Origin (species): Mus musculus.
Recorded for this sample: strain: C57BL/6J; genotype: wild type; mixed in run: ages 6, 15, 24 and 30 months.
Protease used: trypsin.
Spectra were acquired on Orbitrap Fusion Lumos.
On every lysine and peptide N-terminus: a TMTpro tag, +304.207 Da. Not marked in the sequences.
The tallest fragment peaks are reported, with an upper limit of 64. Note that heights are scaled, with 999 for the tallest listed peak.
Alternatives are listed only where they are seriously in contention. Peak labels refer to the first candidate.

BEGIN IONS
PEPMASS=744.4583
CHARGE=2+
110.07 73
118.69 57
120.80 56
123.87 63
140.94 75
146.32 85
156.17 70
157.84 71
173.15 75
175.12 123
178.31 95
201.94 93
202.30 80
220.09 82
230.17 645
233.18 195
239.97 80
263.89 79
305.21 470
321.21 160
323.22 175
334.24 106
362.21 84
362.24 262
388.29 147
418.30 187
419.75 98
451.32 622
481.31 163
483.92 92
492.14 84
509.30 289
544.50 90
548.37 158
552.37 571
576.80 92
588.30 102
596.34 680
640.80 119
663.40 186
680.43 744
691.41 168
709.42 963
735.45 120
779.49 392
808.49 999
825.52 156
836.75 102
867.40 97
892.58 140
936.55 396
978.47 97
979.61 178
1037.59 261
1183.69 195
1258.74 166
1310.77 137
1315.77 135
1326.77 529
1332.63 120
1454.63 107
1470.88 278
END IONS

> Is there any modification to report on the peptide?
No modifications to list.

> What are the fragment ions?
451.32 = y1 +K, 552.37 = y2 +T, 680.43 = y3 +Q, 779.49 = y4 +V, 892.58 = y5 +L, 979.61 = y6 +S, 362.24 = b1 +G, 509.30 = b2 +F, 596.34 = b3 +S, 709.42 = b4 +L, 808.49 = b5 +V, 936.55 = b6 +Q, 1037.59 = b7 +T, 663.40 = y3-17, 691.41 = b4-18, 334.24 = a1, 481.31 = a2, 735.45 = prec-18^2+, 305.21 = tag ion

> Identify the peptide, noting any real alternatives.
GFSLVQTK
Assignment confidence: secure